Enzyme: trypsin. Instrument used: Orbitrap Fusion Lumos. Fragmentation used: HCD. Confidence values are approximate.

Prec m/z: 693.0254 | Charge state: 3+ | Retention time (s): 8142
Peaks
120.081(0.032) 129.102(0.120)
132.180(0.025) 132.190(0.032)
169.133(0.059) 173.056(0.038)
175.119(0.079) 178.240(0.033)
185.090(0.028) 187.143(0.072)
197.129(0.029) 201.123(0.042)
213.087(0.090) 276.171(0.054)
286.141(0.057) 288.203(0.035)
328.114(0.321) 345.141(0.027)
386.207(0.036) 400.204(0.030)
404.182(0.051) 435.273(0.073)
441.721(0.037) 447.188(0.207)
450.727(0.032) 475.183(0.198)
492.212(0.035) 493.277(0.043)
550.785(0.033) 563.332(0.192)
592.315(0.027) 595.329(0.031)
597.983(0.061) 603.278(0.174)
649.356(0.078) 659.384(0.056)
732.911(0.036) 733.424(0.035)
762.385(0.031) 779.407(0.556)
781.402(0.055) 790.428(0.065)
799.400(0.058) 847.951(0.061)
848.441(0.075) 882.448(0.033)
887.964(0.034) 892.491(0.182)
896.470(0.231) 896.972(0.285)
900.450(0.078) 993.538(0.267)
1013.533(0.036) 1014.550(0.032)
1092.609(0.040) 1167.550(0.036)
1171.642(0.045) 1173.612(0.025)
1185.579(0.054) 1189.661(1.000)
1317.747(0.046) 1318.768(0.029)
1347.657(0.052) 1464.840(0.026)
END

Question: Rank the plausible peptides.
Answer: GDLPDDFKPVTISEQFIR
Match confidence: 99%

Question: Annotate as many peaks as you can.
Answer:
1189.661,y(10)
779.407,y(6)
328.114,internal-PDD
896.972,y(15)(2+)+i
993.538,y(8)
896.470,y(15)(2+)
475.183,internal-PDDF
563.332,y(4)
892.491,y(7)
603.278,internal-PDDFK
213.087,internal-PD
175.119,y(1)
435.273,y(3)
790.428,y(13)(2+)
597.983,y(15)(3+)
847.951,y(14)(2+)
169.133,internal-PV-28
286.141,b(3)
659.384,y(11)(2+)
276.171,internal-FK
1185.579,b(11)
1317.747,y(11)
1171.642,y(10)-18
201.123,internal-VT
1092.609,y(9)
173.056,b(2)
732.911,y(12)(2+)
492.212,internal-SEQF
288.203,y(2)
887.964,y(15)-17(2+)
120.081,imm F
595.329,y(10)(2+)
762.385,y(6)-17
197.129,internal-PV
185.090,internal-PD-28
345.141,internal-SEQ
1464.840,y(12)